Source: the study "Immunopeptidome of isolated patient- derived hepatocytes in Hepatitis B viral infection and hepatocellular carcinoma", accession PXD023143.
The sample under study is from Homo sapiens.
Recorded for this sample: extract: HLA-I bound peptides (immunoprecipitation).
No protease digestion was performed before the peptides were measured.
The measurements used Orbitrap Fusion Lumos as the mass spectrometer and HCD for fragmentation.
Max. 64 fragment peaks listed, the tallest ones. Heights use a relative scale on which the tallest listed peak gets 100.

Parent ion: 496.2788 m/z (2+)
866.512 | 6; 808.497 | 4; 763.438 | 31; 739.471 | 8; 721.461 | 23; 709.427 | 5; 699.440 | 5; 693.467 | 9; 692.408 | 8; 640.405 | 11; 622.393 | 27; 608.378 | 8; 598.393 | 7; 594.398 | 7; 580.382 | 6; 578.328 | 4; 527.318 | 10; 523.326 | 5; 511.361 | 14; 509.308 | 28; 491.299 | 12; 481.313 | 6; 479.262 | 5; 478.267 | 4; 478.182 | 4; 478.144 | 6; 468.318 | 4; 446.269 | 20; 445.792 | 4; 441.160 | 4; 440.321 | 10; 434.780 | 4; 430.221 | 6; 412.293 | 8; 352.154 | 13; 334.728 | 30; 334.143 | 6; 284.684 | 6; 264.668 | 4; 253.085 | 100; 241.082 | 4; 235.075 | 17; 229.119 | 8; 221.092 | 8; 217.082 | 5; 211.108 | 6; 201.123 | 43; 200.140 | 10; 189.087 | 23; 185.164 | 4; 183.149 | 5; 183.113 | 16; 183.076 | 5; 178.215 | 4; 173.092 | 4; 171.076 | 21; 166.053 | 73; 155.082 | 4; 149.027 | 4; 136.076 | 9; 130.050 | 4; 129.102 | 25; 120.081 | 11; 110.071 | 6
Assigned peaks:
y1	166.053
y2-CH4SO	189.087
int(AK)	200.140
a2	201.123
b2-H2O	211.108
b2	229.119
y2-H2O	235.075
y2	253.085
y3-H2O	334.143
y3	352.154
int(AKVI)	412.293
int(KVIV)	440.321
b5-H2O	509.308
b5	527.318
b6-H2O	622.393
b6	640.405
y6	692.408
y7-CH4SO	699.440
b7-H2O	721.461
b7	739.471
y7	763.438
b8-H2O	808.497
Best candidate: EVAKVIVSM(+15.99) [99%]
Modifications: oxidation on M9; Chemical formula: C43H78N10O14S; Monoisotopic mass: 990.5420 Da; Matched intensity: 59%; Bonds covered: 6 of 8; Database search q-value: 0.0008; Organism: Homo sapiens; Observed mass: 990.543 Da; Residues whose order the peaks leave open: E1-V2, K4-V5